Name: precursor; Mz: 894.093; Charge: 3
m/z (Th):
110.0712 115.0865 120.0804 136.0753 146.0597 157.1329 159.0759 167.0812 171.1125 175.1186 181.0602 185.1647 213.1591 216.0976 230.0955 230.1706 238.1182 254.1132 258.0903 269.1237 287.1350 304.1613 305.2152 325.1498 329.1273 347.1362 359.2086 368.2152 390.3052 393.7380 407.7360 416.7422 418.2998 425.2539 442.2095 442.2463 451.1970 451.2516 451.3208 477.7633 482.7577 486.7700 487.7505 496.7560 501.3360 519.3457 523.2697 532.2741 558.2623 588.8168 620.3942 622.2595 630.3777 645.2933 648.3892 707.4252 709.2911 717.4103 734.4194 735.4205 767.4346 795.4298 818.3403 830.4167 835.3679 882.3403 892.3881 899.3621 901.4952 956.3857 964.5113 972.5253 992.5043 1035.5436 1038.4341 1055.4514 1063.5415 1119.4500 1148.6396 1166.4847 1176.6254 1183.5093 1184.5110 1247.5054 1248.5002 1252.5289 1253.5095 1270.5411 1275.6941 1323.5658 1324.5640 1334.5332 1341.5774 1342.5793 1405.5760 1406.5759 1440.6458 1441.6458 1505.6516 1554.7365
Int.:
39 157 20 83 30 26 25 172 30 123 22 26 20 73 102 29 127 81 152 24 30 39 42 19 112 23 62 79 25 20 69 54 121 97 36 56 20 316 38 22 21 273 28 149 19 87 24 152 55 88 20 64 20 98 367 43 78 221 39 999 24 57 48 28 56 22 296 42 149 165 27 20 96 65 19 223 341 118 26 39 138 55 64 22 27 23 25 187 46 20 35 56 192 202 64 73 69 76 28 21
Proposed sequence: (+304.21)-LTESPC(+57.02)ALVASQYGW(+3.99)SGNM(+15.99)ER - 90%
Matched intensity: 62%
Source protein: Endoplasmin (HSP90B1, P14625)
Organism: Homo sapiens
Measured neutral mass: 2679.257 Da
Order not fixed by the main ion series: P5-C6, G17-N18
Fragment annotation: 136.0753 imm(Y); 175.1186 y1; 287.1350 y2-NH3; 304.1613 y2; 305.2152 whole tag; 329.1273 PC(+57.02)A internal; 390.3052 a1; 418.2998 b1; 442.2095 PC(+57.02)AL internal; 451.1970 y3; 501.3360 b2-H2O; 519.3457 b2; 558.2623 y5-CH4SO; 620.3942 a3; 622.2595 y5; 630.3777 b3-H2O; 645.2933 y6-CH4SO; 648.3892 b3; 707.4252 a4; 709.2911 y6; 717.4103 b4-H2O; 735.4205 b4; 835.3679 y7-CH4SO; 882.3403 y7-NH3; 892.3881 y8-CH4SO; 899.3621 y7; 956.3857 y8; 964.5113 a6; 992.5043 b6; 1035.5436 a7; 1055.4514 y9-CH4SO; 1063.5415 b7; 1119.4500 y9; 1176.6254 b8; 1183.5093 y10-CH4SO; 1184.5110 y10-CH4SO M+1; 1247.5054 y10; 1248.5002 y10 M+1; 1270.5411 y11-CH4SO; 1275.6941 b9; 1334.5332 y11; 1341.5774 y12-CH4SO; 1342.5793 y12-CH4SO M+1; 1405.5760 y12; 1406.5759 y12 M+1; 1440.6458 y13-CH4SO; 1441.6458 y13-CH4SO M+1

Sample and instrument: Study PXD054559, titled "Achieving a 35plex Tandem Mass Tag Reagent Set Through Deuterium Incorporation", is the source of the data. The material is from Homo sapiens. Protease for the digest: trypsin. The peptide ions were fragmented by HCD.